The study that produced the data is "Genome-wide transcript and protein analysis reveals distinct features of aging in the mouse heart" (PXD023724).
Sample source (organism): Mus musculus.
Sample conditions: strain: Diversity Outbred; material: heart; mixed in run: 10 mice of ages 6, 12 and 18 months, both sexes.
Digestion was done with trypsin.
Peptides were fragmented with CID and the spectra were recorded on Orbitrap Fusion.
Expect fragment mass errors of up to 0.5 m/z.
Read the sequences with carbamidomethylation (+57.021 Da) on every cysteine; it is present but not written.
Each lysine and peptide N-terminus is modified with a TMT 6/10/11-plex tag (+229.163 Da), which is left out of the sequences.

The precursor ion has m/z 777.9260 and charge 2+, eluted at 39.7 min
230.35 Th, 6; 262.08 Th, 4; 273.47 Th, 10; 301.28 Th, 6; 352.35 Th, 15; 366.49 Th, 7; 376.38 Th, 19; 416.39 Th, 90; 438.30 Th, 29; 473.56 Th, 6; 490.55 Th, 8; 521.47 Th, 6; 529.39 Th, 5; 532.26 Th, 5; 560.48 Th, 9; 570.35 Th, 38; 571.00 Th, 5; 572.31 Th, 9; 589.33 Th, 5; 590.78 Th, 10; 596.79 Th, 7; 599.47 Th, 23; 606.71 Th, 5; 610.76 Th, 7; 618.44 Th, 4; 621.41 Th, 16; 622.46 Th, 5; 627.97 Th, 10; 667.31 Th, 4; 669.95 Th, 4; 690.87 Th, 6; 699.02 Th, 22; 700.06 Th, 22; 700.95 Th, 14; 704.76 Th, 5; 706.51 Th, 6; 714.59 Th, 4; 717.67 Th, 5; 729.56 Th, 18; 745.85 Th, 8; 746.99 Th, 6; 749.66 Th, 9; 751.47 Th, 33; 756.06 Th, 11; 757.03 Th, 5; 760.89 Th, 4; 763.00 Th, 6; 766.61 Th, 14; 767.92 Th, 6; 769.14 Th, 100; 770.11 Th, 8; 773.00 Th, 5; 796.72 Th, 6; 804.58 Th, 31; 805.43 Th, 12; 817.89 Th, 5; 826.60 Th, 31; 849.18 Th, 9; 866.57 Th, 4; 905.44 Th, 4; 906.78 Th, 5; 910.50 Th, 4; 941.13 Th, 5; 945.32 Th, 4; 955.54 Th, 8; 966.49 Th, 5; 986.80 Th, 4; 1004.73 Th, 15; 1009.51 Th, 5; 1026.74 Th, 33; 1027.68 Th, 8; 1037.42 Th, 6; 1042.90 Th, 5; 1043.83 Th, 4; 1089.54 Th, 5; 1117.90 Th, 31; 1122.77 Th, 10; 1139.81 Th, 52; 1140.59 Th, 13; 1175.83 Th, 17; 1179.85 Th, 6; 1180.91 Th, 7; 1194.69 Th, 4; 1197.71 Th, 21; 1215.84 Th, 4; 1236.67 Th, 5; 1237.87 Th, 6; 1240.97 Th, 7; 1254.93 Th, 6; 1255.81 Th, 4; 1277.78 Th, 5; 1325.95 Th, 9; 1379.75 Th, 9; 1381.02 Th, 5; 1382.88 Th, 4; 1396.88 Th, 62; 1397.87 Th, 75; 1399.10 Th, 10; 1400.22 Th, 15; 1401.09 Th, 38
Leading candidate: ADIAESQVNK + a sodium ion in place of a proton (+21.982 Da) (site open) 90%
Annotated peaks: 376.38 = y1 +K, 490.55 = y2 +N, 717.67 = y4 +QV, 804.58 = y5 +S, 955.54 = y6 +E[Cation:Na], 1026.74 = y7 +A, 1139.81 = y8 +I, 570.35 = y8++, 627.97 = y9++ +D, 301.28 = b1 +A, 416.39 = b2 +D, 529.39 = b3 +I, 751.47 = b5 +AE[Cation:Na], 966.49 = b7 +SQ, 1122.77 = y8-NH3, 1236.67 = y9-H2O, 273.47 = a1, 769.14 = parent-H2O++, 805.43 = y5 M+1, 1027.68 = y7 M+1